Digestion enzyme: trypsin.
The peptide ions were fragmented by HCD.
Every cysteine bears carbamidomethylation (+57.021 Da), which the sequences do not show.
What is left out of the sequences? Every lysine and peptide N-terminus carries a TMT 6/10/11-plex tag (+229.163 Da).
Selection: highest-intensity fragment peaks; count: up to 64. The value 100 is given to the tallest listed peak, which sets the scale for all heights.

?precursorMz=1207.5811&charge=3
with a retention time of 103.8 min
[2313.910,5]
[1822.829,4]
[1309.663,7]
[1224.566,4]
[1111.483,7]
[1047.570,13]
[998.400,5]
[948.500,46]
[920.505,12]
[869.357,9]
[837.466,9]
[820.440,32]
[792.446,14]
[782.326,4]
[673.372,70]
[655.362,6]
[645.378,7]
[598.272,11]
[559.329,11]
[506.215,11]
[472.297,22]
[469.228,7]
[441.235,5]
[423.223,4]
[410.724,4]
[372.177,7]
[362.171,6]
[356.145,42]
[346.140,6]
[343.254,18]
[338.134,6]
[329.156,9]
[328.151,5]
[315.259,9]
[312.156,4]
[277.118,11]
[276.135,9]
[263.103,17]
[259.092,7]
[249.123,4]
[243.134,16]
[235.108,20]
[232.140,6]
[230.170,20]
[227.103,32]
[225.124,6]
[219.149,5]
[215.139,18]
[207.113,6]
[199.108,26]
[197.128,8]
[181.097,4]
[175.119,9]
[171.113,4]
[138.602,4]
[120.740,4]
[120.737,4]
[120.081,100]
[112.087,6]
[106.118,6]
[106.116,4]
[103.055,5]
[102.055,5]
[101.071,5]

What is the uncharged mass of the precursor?
3619.721 Da, where the mass equals 3 times (m/z − 1.00728).

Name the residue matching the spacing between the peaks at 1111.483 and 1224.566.
The gap is 113.083, which matches leucine or isoleucine (L/I), residue mass 113.084.

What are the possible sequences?
- IESNFQVFDFELTPEEIEIIESFECNGR	0.99

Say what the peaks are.
175.12 y1 +R, 232.14 y2 +G, 506.22 y4 +CN, 782.33 y6 +FE, 869.36 y7 +S, 998.40 y8 +E, 1111.48 y9 +I, 1224.57 y10 +I, 343.25 b1 +I, 472.30 b2 +E, 559.33 b3 +S, 673.37 b4 +N, 820.44 b5 +F, 948.50 b6 +Q, 1047.57 b7 +V, 1309.66 b9 +FD, 329.16 y3-NH3, 655.36 b4-H2O, 315.26 a1, 645.38 a4, 792.45 a5, 920.51 a6, 171.11 int. TP-CO, 181.10 int. TP-H2O, 197.13 int. LT-H2O, 199.11 int. TP, 207.11 int. SF-CO, 215.14 int. LT, 225.12 int. EL-H2O, 227.10 int. PE, 235.11 int. SF, 243.13 int. EL, 249.12 int. FE-CO, 259.09 int. EE, 263.10 int. FD, 276.14 int. FQ, 277.12 int. FE, 328.15 int. TPE, 338.13 int. PEE-H2O, 356.15 int. PEE, 362.17 int. VFD, 372.18 int. EEI, 441.24 int. ELTP, 469.23 int. PEEI, 598.27 int. PEEIE, 101.07 Q immonium, 102.06 E immonium, 112.09 R-NH3 immonium, 120.08 F immonium, 230.17 cleaved tag